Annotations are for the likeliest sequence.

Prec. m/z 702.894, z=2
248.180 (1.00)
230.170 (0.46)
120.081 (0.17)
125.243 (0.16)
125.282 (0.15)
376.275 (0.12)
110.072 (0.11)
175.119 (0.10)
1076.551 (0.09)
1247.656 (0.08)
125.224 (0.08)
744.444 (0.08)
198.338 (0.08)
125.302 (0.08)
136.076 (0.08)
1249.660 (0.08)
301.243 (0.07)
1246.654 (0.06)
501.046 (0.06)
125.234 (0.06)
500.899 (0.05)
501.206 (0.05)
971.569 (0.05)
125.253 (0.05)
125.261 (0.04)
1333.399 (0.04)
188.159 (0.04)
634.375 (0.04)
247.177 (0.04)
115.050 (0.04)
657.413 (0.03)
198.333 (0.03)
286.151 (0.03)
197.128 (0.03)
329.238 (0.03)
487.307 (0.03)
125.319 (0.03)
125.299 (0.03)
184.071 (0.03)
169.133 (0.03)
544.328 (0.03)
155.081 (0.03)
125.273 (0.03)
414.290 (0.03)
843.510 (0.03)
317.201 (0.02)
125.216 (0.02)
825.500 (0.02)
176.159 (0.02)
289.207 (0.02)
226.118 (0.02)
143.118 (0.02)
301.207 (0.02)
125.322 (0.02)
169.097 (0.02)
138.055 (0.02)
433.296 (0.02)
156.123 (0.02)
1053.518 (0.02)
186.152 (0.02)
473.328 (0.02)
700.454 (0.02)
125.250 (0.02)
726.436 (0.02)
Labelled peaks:
m/z 175.119: y1 +R
m/z 1076.551: y9
m/z 329.238: b1 +[TMT6plex]-V
m/z 544.328: b3 +NT
m/z 657.413: b4 +L
m/z 744.444: b5 +S
m/z 843.510: b6 +V
m/z 971.569: b7 +Q
m/z 286.151: y2-NH3
m/z 726.436: b5-H2O
m/z 825.500: b6-H2O
m/z 301.243: a1
m/z 230.170: intact tag
Best candidate: [TMT6plex]-VNTLSVQMQR, probability 0.90
Mods: a TMT 6/10/11-plex tag on the N-terminus; Chemical formula: C56[13C]4H106N17[15N]O18S; Share of listed intensity explained: 23%; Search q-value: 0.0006; Source protein: enoyl-CoA hydratase (hadhab, A0A8C5A7Y3); Protein positions: 61-70

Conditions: Sample organism: Gadus morhua. Sample conditions: material: liver. Protease: trypsin. Instrument: Q Exactive, HCD.